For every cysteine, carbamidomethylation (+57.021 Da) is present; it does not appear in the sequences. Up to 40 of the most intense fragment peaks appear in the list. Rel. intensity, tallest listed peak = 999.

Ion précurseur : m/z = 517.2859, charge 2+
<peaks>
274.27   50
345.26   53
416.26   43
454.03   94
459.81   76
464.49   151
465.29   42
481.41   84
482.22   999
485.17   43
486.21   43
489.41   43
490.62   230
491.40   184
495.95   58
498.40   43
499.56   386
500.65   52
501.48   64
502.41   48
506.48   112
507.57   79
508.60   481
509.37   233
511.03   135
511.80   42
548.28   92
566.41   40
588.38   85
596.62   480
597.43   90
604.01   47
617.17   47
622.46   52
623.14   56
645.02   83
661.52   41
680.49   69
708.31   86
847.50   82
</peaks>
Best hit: SVSTAATAIGR
Confidence: 99%
Other possibilities: nothing close
Calculated monoisotopic mass: 1032.5564 Da | Precursor mass error: +0.8 ppm | Intensity explained: 15% | Bond coverage: 5 of 10 | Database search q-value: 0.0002 | Protein match: Peptidase S8/S53 domain-containing protein (B2M23_13750, A0AAC9QW08) | Position in protein: 319-329 | Stretches of unproven order: S1-V2, T4-A5, A6-T7, I9-R11
Marked peaks: 345.26 is y3 | 416.26 is y4 | 588.38 is y6 | 847.50 is y9 | 274.27 is b3 | 508.60 is precursor-H2O²⁺

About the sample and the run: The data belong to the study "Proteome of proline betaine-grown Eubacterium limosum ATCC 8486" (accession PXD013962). The sample material stems from Eubacterium limosum. The study asks which enzymes let the human gut acetogen Eubacterium limosum demethylate proline betaine to N-methyl proline. Cells grown on defined medium with proline betaine were profiled by proteomics, and the proteomes were compared with lactate-grown cells to find the proline betaine:tetrahydrofolate methyltransferase system. The sample: strain: ATCC 8486; material: cells; medium: defined medium with 50 mM proline betaine; treatment: growth substrate proline betaine. The digestion used trypsin. Spectra from Orbitrap Fusion. Fragment masses are of low resolution, good to about 0.5 m/z.